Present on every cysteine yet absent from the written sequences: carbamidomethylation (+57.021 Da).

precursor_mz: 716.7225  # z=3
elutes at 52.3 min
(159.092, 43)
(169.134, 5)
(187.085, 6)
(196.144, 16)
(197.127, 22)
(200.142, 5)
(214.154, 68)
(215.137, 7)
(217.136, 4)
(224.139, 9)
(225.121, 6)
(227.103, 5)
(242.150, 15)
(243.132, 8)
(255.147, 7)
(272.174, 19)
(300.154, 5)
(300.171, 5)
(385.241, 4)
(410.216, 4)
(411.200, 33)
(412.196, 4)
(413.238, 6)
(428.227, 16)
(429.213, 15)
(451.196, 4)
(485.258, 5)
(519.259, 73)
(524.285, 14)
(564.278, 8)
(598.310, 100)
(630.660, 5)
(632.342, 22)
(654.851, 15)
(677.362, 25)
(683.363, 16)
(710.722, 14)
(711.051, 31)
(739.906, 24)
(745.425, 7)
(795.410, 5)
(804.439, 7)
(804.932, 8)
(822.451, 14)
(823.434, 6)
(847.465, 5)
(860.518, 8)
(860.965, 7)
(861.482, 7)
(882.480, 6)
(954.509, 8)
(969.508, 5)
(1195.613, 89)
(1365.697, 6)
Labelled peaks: y11^2+ = 598.31; y11 = 1195.61; y5 = 519.26; a2 = 214.15; immonium W = 159.09; b3-17 = 411.20; precursor-17^3+ = 711.05; internal PESHII = 677.36; y14^2+ = 739.91; y6 = 632.34; internal IW-28 = 272.17; y13^2+ = 683.36; b3 = 428.23; b2 = 242.15; internal WLE = 429.21; y12^2+ = 654.85; b4-17 = 524.29; precursor-18^3+ = 710.72; b7-18 = 822.45; b2-18 = 224.14; internal LE = 243.13; internal PESHI = 564.28; y7 = 745.43; y16^2+ = 860.97; internal LE-28 = 215.14; y8 = 882.48; b2-17 = 225.12; internal LELG = 413.24; b7-17 = 823.43; y15-18^2+ = 795.41; y9 = 969.51; y9^2+ = 485.26; internal PE = 227.10; internal ELG = 300.15; internal IW = 300.17; b3-18 = 410.22; internal PESH = 451.20
Candidate: QIWLELGIPESHIIPGSMK [0.99]
PTMs: none; Elemental formula: C99H158N24O27S; Error: +0.4 ppm; Intensity explained: 85%; Bond coverage: 11 of 18; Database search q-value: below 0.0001; Source protein: Alanine--tRNA ligase (NEZAVI_LOCUS494, A0A9P0DY89); Organism: Nezara viridula; Observed mass: 2147.146 Da; Stretches of unproven order: Q1-I2, L4-E5, P9-E10, P15-K19

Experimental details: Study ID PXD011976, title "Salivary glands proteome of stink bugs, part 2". The sample was prepared from Nezara viridula. Salivary glands from four mature females dissected, crushed and sonicated in extraction buffer; reduced, alkylated, cleaned up with a 2D Clean-Up Kit, digested in solution with trypsin; LC-MS/MS on Q Exactive Plus, positive ion mode. Sample conditions: material: salivary glands; sex and stage: mature female; extract: soluble protein extract, trypsin digest. Enzyme: trypsin. For these measurements the instrument was Q Exactive Plus.